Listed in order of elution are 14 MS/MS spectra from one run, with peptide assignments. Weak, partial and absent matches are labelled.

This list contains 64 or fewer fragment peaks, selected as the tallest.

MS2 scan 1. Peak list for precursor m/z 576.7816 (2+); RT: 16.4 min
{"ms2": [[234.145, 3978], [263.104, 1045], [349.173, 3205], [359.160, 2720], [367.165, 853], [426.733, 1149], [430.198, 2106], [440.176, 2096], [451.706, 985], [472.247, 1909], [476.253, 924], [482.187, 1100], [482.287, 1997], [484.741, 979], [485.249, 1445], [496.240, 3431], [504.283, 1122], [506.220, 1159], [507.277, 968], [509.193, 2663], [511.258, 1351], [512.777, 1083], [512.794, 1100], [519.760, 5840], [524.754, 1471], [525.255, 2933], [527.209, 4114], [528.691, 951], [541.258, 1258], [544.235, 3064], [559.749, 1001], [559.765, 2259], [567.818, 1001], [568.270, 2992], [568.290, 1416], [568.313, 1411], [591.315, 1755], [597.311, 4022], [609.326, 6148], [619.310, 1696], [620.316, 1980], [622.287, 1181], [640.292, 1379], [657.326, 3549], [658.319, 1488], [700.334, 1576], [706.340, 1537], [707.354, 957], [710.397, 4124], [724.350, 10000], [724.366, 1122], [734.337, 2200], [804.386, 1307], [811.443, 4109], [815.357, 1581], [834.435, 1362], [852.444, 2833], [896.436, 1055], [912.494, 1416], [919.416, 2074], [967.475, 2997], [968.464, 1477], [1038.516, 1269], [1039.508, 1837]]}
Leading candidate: NADKDIFDSK
Assignment confidence: leaning
Fragment assignments: 234.145 y2 | 349.173 y3 | 496.240 y4 | 609.326 y5 | 724.350 y6 | 852.444 y7 | 426.733 y7^2 | 967.475 y8 | 1038.516 y9 | 519.760 y9^2 | 544.235 b5 | 657.326 b6 | 804.386 b7 | 919.416 b8 | 591.315 y5-H2O | 706.340 y6-H2O | 834.435 y7-H2O | 527.209 b5-NH3 | 640.292 b6-NH3 | 451.706 b8-NH3^2 | 568.270 precursor-NH3^2 | 263.104 internal FD | 504.283 internal KDIF

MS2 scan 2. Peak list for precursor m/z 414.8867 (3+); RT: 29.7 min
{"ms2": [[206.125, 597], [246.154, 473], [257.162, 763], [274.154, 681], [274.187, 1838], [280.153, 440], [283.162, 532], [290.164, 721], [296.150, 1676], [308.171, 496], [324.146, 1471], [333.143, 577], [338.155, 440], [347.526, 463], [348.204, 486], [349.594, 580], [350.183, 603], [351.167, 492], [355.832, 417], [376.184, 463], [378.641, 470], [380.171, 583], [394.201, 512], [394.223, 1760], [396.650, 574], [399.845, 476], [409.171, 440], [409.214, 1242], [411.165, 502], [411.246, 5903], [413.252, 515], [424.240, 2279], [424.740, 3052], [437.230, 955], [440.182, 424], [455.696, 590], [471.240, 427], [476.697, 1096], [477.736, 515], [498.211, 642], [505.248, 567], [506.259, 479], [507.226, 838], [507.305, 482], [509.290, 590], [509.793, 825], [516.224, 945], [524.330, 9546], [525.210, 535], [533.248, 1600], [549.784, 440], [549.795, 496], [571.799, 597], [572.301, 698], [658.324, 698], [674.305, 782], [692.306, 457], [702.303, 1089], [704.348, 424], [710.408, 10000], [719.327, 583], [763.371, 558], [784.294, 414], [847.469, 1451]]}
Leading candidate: (-18.01)-ENGIHWIHVR
Assignment confidence: leaning
Fragment assignments: 274.187 y2 | 411.246 y3 | 206.125 y3^2 | 524.330 y4 | 710.408 y5 | 847.469 y6 | 424.240 y6^2 | 509.290 y8^2 | 533.248 b5 | 719.327 b6 | 257.162 y2-NH3 | 394.223 y3-NH3 | 507.305 y4-NH3 | 516.224 b5-NH3 | 702.303 b6-NH3 | 409.214 precursor-NH3^3 | 296.150 internal HW-CO | 308.171 internal GIH | 324.146 internal HW | 437.230 internal IHW

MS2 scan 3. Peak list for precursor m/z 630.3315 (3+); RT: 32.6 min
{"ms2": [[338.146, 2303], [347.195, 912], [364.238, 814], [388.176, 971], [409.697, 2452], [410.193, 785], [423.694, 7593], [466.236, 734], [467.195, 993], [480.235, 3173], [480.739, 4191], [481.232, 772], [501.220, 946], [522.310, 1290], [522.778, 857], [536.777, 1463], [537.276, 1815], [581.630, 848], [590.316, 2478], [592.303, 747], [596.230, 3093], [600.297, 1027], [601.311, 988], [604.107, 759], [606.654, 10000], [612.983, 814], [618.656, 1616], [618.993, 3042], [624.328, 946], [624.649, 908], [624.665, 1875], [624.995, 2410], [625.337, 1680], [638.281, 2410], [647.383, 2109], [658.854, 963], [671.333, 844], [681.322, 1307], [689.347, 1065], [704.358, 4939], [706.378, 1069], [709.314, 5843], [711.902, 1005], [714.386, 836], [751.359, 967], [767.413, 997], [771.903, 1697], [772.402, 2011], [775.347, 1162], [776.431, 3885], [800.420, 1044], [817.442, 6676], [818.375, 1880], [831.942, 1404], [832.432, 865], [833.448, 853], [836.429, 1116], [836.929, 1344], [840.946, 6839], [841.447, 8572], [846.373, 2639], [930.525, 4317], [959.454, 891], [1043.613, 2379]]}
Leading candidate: no confident match

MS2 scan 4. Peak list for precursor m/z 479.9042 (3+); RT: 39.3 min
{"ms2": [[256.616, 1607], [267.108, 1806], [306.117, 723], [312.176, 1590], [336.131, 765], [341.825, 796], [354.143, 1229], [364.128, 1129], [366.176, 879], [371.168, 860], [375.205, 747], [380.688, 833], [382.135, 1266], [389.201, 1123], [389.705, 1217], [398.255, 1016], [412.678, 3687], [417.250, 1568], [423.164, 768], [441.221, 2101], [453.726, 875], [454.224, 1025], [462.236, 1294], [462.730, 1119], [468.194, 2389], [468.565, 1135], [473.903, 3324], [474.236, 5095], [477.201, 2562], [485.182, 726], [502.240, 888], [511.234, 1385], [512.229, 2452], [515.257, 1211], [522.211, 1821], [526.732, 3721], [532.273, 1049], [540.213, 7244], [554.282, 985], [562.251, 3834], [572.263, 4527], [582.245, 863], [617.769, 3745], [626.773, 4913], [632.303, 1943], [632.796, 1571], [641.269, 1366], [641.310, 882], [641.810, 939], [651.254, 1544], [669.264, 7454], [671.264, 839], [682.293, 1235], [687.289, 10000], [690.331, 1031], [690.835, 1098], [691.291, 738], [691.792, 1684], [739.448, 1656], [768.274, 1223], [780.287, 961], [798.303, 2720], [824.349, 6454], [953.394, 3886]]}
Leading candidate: no reliable match

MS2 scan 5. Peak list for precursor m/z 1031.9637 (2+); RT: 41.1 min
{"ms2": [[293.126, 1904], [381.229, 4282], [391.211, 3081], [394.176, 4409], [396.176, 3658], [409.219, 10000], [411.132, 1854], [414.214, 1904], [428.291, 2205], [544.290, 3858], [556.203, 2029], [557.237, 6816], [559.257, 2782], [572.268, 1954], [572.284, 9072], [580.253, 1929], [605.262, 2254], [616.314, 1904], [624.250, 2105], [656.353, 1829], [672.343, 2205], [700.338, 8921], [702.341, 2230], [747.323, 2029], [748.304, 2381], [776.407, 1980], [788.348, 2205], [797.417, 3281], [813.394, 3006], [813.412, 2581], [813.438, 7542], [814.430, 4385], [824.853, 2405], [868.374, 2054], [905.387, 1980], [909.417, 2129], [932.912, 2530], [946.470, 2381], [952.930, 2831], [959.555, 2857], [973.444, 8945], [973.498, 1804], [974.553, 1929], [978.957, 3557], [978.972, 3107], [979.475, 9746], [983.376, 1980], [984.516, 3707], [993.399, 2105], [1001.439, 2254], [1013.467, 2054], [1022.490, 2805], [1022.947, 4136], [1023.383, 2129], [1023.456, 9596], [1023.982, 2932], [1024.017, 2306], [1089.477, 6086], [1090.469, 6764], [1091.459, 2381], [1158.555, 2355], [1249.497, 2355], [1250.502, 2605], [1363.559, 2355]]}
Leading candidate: GTHLYQLC(+57.02)PSANYYSC(+57.02)K selected as M+1
Assignment confidence: leaning
Fragment assignments: 394.176 y3 | 557.237 y4 | 905.387 y7 | 1089.477 y9 | 1249.497 y10 | 409.219 b4 | 572.284 b5 | 700.338 b6 | 813.438 b7 | 973.444 b8 | 391.211 b4-H2O | 544.290 a5 | 672.343 a6 | 1022.947 precursor-NH3^2 | 411.132 internal YSC(+57.02) | 414.214 internal HLY | 1023.456 precursor-NH3^2 iso1 | 1250.502 y10 iso1

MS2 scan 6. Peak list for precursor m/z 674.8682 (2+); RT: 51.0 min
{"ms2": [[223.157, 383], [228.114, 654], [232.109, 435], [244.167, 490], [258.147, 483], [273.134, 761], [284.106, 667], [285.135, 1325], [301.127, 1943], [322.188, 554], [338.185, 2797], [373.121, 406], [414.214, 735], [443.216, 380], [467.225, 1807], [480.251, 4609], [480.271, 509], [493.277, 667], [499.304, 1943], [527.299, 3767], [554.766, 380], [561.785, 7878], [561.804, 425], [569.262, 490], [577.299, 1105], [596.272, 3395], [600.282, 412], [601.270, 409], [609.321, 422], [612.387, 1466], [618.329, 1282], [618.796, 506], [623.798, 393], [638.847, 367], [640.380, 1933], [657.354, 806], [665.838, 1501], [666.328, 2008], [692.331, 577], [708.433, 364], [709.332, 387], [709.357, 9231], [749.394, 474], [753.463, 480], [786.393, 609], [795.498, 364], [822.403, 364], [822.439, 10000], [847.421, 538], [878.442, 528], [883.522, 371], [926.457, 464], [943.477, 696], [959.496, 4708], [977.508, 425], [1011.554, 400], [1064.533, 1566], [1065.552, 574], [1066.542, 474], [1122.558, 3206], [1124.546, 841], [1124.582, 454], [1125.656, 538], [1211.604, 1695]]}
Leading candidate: no reliable match

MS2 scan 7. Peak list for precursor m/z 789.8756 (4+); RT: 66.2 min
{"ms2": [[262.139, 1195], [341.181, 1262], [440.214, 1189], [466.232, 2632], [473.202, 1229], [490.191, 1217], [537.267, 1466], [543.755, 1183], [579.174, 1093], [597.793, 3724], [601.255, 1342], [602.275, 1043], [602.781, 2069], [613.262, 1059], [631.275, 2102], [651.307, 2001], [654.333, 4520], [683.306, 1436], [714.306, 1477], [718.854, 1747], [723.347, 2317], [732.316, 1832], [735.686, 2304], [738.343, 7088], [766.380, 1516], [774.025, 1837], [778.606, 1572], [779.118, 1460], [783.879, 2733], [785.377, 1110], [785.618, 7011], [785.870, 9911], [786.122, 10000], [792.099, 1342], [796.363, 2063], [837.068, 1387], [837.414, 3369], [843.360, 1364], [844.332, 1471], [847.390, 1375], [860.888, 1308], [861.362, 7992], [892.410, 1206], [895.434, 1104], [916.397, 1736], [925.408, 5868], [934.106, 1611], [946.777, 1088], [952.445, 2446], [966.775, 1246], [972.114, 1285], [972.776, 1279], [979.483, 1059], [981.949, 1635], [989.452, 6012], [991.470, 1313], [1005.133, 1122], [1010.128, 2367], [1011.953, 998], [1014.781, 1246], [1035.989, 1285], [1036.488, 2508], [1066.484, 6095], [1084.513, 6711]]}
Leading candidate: unidentified

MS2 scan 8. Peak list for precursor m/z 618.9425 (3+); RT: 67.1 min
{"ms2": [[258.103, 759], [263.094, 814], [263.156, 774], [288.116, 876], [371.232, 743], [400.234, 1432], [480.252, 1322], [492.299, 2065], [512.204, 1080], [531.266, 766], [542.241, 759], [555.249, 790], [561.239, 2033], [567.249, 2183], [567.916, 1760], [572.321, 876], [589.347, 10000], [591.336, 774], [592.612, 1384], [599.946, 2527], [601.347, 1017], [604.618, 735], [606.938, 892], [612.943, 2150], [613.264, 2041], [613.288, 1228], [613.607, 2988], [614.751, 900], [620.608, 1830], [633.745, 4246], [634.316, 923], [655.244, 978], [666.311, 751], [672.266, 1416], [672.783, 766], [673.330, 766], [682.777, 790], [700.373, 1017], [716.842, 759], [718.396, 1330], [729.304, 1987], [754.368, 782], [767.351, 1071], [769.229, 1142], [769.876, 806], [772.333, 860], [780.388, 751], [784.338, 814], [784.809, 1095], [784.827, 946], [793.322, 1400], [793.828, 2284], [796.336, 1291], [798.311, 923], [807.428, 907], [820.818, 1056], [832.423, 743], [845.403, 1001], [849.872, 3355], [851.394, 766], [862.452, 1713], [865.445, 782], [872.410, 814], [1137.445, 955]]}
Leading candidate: GVIEIDNDENEPIFGR, carrying a calcium ion in place of two protons (+37.947 Da) at an undetermined site
Assignment confidence: fairly confident
Fragment assignments: 492.299 y4 | 589.347 y5 | 718.396 y6 | 832.423 y7 | 614.751 y10^2 | 672.266 y11^2 | 793.322 y13^2 | 849.872 y14^2 | 1137.445 b10 | 572.321 y5-NH3 | 700.373 y6-H2O | 784.338 y13-H2O^2 | 784.809 y13-NH3^2 | 612.943 precursor-H2O^3 | 613.264 precursor-NH3^3 | 793.828 y13^2 iso1

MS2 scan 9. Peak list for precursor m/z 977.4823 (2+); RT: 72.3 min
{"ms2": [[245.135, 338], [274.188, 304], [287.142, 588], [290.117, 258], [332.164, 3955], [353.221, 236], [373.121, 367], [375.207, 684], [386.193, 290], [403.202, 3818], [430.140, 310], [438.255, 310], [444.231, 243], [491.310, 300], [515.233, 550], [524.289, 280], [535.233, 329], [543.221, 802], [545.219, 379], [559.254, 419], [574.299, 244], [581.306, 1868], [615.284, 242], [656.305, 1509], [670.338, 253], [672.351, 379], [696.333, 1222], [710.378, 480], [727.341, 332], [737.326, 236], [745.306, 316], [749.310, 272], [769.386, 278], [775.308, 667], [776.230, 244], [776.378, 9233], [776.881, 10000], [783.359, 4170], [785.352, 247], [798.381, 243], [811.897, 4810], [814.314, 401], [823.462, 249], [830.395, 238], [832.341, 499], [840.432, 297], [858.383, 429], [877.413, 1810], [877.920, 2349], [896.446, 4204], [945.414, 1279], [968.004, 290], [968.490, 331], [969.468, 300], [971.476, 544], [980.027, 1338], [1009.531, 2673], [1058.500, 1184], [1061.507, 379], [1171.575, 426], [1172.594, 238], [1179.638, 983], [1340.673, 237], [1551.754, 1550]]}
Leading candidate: SIMAPDC(+57.02)GLILSDGSYVR
Assignment confidence: confident
Fragment assignments: 274.188 y2 | 524.289 y4 | 581.306 y5 | 696.333 y6 | 783.359 y7 | 896.446 y8 | 1009.531 y9 | 1179.638 y11 | 670.338 y12^2 | 1551.754 y14 | 776.378 y14^2 | 811.897 y15^2 | 877.413 y16^2 | 332.164 b3 | 403.202 b4 | 615.284 b6 | 775.308 b7 | 832.341 b8 | 945.414 b9 | 1058.500 b10 | 1171.575 b11 | 814.314 b8-H2O | 375.207 a4 | 373.121 internal PDC(+57.02) | 430.140 internal PDC(+57.02)G | 444.231 internal C(+57.02)GLI | 543.221 internal PDC(+57.02)GL | 656.305 internal PDC(+57.02)GLI | 776.881 y14^2 iso1 | 877.920 y16^2 iso1

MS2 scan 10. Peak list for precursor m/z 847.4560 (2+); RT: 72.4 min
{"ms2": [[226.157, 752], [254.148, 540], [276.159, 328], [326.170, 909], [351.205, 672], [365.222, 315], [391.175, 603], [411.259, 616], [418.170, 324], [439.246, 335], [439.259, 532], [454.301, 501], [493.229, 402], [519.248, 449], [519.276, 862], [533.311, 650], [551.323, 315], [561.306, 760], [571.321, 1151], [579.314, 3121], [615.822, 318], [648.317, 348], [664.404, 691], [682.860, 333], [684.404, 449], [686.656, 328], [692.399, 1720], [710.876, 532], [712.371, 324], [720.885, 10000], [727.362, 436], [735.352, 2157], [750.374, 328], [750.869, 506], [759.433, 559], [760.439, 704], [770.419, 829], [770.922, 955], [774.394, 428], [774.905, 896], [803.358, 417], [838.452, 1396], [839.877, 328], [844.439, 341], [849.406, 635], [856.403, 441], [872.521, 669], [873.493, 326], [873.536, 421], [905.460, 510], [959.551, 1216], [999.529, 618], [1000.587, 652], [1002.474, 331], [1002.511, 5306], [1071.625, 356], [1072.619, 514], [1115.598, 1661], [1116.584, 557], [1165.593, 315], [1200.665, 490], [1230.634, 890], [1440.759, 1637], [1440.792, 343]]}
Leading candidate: EVTYEAQLSAFPIPK selected as M+1
Assignment confidence: leaning
Fragment assignments: 454.301 y4 | 759.433 y7 | 872.521 y8 | 1000.587 y9 | 1071.625 y10 | 1200.665 y11 | 493.229 b4 | 226.157 y2-H2O | 803.358 b7-H2O | 760.439 y7 iso1 | 1072.619 y10 iso1

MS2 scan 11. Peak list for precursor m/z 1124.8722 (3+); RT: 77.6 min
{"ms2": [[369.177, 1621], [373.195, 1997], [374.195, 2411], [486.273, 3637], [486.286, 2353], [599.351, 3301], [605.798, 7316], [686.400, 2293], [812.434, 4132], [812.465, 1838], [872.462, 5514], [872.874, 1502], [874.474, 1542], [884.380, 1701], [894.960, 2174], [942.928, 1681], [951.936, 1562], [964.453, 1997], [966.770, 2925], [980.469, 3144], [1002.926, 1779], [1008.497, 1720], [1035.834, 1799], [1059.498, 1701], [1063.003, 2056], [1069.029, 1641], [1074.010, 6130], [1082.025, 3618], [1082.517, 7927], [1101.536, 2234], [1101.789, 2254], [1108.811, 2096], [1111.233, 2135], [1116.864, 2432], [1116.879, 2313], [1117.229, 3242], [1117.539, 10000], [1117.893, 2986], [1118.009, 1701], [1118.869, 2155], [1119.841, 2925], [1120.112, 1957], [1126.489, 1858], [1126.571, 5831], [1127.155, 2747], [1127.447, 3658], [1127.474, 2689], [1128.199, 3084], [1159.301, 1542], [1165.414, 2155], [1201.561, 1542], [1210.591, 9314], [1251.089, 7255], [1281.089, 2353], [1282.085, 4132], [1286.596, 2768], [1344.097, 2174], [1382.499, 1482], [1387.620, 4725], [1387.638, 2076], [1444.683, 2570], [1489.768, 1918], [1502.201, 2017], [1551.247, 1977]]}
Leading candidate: IC(+57.02)VLISDAPPH(+57.02)GLDANGDGFPNGC(+57.02)PAGLDPLR
Assignment confidence: doubtful
Alternative assignments: IC(+57.02)VLISDAPPHGLDANGD(+57.02)GFPNGC(+57.02)PAGLDPLR [doubtful]; IC(+57.02)VLISDAPPHGLDANGDGFPNGC(+57.02)PAGLD(+57.02)PLR [doubtful]; IC(+57.02)VLISDAPPHGLD(+57.02)ANGDGFPNGC(+57.02)PAGLDPLR [doubtful]
Fragment assignments, taking the likeliest candidate: 1251.089 y24^2 | 1286.596 y25^2 | 1344.097 y26^2 | 1387.638 y27^2 | 373.195 b3 | 486.273 b4 | 599.351 b5 | 686.400 b6 | 872.462 b8 | 951.936 b18^2 | 980.469 b19^2 | 1118.869 precursor-H2O^3

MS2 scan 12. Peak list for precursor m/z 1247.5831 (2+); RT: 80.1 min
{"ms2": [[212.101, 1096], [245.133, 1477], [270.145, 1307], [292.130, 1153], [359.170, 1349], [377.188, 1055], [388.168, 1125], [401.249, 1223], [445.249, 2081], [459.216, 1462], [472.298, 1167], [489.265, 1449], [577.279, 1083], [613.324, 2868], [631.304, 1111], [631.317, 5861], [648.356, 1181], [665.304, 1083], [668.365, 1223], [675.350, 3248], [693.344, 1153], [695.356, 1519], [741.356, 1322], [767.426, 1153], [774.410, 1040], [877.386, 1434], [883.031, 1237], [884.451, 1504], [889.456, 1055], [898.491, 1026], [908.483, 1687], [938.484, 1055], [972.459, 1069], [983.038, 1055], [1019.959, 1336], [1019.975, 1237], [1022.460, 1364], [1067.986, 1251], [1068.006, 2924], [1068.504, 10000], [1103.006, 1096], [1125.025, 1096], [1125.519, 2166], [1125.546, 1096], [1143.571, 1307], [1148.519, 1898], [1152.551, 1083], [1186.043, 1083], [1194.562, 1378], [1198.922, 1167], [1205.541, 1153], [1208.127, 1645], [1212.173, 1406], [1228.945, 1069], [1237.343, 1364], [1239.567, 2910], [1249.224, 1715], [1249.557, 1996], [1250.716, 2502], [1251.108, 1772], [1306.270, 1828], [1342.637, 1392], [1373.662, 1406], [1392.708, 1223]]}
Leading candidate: FPNPPLSMSQC(+57.02)LVFEDGENGVR selected as M+1
Assignment confidence: leaning
Fragment assignments: 445.249 y4 | 631.317 y6 | 1022.460 y9 | 1068.006 y19^2 | 1125.025 y20^2 | 245.133 b2 | 359.170 b3 | 884.451 b8 | 648.356 b6-H2O | 1068.504 y19^2 iso1 | 1125.519 y20^2 iso1

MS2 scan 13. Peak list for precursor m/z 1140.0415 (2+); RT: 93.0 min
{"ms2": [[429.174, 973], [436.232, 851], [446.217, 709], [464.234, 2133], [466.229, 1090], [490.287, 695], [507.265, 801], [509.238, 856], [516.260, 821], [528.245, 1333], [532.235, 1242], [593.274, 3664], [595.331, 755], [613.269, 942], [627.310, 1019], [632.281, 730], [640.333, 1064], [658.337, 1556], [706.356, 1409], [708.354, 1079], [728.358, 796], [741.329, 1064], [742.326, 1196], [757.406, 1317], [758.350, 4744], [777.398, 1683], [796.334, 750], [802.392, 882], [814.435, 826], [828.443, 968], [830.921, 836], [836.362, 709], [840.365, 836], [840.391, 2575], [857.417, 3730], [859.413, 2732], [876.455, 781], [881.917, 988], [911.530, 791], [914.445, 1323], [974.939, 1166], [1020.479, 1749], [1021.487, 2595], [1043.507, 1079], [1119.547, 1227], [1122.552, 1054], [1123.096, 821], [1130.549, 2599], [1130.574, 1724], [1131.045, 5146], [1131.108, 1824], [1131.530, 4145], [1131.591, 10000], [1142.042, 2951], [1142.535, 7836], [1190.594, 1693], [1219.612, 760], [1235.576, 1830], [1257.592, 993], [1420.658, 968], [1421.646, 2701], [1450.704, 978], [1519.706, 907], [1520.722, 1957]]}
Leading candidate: VMVDANQVWDVDQAIEWMK selected as M+2
Assignment confidence: confident
Fragment assignments: 464.234 y3 | 593.274 y4 | 706.356 y5 | 777.398 y6 | 1020.479 y8 | 1119.547 y9 | 1420.658 y11 | 1519.706 y12 | 758.350 b7 | 857.417 b8 | 1043.507 b9 | 1257.592 b11 | 613.269 b6-NH3 | 741.329 b7-NH3 | 840.391 b8-NH3 | 429.174 internal DANQ | 742.326 b7-NH3 iso1 | 1021.487 y8 iso1 | 1520.722 y12 iso1

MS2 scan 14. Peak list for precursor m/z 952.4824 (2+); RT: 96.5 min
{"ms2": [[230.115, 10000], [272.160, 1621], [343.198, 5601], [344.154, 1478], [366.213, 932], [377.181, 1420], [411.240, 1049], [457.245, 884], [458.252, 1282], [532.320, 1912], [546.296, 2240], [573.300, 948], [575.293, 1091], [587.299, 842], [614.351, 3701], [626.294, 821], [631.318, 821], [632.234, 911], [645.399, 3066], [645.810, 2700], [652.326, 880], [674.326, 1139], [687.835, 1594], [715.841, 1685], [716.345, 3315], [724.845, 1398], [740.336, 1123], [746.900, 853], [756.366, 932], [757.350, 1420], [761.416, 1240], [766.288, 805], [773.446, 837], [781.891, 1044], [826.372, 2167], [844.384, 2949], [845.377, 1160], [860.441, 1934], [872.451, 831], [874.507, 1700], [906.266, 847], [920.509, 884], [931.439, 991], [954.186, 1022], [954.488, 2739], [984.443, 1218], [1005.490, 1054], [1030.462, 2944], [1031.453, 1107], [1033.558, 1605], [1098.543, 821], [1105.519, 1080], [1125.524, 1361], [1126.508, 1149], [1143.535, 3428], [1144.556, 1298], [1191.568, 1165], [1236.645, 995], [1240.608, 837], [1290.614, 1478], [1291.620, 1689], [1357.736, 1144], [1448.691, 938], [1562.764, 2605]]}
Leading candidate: GSANLGEQSWLFTGILPN
Assignment confidence: fairly confident
Fragment assignments: 230.115 y2 | 343.198 y3 | 614.351 y6 | 761.416 y7 | 874.507 y8 | 757.350 b8 | 844.384 b9 | 1030.462 b10 | 1143.535 b11 | 1290.614 b12 | 1448.691 b14 | 826.372 b9-H2O | 1125.524 b11-H2O | 1126.508 b11-NH3 | 272.160 internal TGI | 1291.620 b12 iso1

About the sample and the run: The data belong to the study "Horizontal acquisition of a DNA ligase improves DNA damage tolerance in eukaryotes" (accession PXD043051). Species of origin: Adineta vaga. Protein digestion was performed with trypsin. Spectra were acquired on timsTOF Pro.